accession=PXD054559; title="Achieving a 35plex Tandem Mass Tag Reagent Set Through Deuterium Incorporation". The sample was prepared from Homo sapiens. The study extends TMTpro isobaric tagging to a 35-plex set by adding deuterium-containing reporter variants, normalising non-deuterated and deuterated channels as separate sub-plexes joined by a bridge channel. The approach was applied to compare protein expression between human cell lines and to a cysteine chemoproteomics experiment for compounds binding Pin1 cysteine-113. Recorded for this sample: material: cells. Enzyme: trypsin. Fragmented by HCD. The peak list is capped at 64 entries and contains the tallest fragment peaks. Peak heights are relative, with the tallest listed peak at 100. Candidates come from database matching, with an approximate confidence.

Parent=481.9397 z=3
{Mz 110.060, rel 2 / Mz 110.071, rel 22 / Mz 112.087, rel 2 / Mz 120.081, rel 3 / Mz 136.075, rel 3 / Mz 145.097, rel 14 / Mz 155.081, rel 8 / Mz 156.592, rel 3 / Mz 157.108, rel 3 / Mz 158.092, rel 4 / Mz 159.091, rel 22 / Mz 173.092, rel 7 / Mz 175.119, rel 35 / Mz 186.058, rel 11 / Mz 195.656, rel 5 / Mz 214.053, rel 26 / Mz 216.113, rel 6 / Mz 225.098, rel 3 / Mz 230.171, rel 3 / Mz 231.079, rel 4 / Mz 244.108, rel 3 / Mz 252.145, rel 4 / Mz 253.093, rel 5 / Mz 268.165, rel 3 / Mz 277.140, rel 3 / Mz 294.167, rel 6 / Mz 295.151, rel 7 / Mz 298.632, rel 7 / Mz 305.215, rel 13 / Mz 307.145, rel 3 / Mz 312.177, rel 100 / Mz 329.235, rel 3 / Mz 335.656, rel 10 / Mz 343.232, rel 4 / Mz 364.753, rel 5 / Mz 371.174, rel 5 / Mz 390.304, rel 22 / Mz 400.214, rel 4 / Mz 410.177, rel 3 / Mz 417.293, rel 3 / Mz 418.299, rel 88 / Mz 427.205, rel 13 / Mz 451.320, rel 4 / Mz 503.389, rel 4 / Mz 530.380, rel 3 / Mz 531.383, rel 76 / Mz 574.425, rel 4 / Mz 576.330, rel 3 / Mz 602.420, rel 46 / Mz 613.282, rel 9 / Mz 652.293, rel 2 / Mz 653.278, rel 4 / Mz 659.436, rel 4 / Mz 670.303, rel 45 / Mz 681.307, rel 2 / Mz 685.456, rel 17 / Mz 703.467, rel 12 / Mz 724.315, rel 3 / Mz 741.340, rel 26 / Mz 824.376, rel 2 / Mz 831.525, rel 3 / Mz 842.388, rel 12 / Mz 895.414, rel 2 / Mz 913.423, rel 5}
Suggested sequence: [TMTpro]-ILATAGWDHR (99%)
Calculated monoisotopic mass: 1442.7955 Da | Precursor mass error: +1.2 ppm | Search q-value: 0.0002 | Source protein: Guanine nucleotide-binding protein subunit beta-like protein 1 (GNB1L, Q9BYB4) | Observed mass: 1442.797 Da
Fragment ions:
{Mz 110.060, rel 2, annotation ? / Mz 110.071, rel 22, annotation Imm-H / Mz 112.087, rel 2, annotation Imm-R-NH3 / Mz 120.081, rel 3, annotation ? / Mz 136.075, rel 3, annotation ? / Mz 145.097, rel 14, annotation AT-CO internal / Mz 155.081, rel 8, annotation AT-H2O internal / Mz 156.592, rel 3, annotation y2^2 / Mz 157.108, rel 3, annotation y1-H2O / Mz 158.092, rel 4, annotation y1-NH3 / Mz 159.091, rel 22, annotation Imm-W / Mz 173.092, rel 7, annotation AT internal / Mz 175.119, rel 35, annotation y1 / Mz 186.058, rel 11, annotation ? / Mz 195.656, rel 5, annotation ? / Mz 214.053, rel 26, annotation ? / Mz 216.113, rel 6, annotation GW-CO internal / Mz 225.098, rel 3, annotation DH-CO internal / Mz 230.171, rel 3, annotation ? / Mz 231.079, rel 4, annotation ? / Mz 244.108, rel 3, annotation GW internal / Mz 252.145, rel 4, annotation ? / Mz 253.093, rel 5, annotation DH internal / Mz 268.165, rel 3, annotation ? / Mz 277.140, rel 3, annotation ? / Mz 294.167, rel 6, annotation y2-H2O / Mz 295.151, rel 7, annotation y2-NH3 / Mz 298.632, rel 7, annotation y4-NH3^2 / Mz 305.215, rel 13, annotation cleaved tag / Mz 307.145, rel 3, annotation y4^2 / Mz 312.177, rel 100, annotation y2 / Mz 329.235, rel 3, annotation ? / Mz 335.656, rel 10, annotation y5^2 / Mz 343.232, rel 4, annotation ? / Mz 364.753, rel 5, annotation ? / Mz 371.174, rel 5, annotation y6^2 / Mz 390.304, rel 22, annotation a1 / Mz 400.214, rel 4, annotation ? / Mz 410.177, rel 3, annotation y3-NH3 / Mz 417.293, rel 3, annotation ? / Mz 418.299, rel 88, annotation b1 / Mz 427.205, rel 13, annotation y3 / Mz 451.320, rel 4, annotation ? / Mz 503.389, rel 4, annotation a2 / Mz 530.380, rel 3, annotation ? / Mz 531.383, rel 76, annotation b2 / Mz 574.425, rel 4, annotation a3 / Mz 576.330, rel 3, annotation ? / Mz 602.420, rel 46, annotation b3 / Mz 613.282, rel 9, annotation y4 / Mz 652.293, rel 2, annotation y5-H2O / Mz 653.278, rel 4, annotation y5-NH3 / Mz 659.436, rel 4, annotation ? / Mz 670.303, rel 45, annotation y5 / Mz 681.307, rel 2, annotation ? / Mz 685.456, rel 17, annotation b4-H2O / Mz 703.467, rel 12, annotation b4 / Mz 724.315, rel 3, annotation y6-NH3 / Mz 741.340, rel 26, annotation y6 / Mz 824.376, rel 2, annotation y7-H2O / Mz 831.525, rel 3, annotation b6 / Mz 842.388, rel 12, annotation y7 / Mz 895.414, rel 2, annotation y8-H2O / Mz 913.423, rel 5, annotation y8}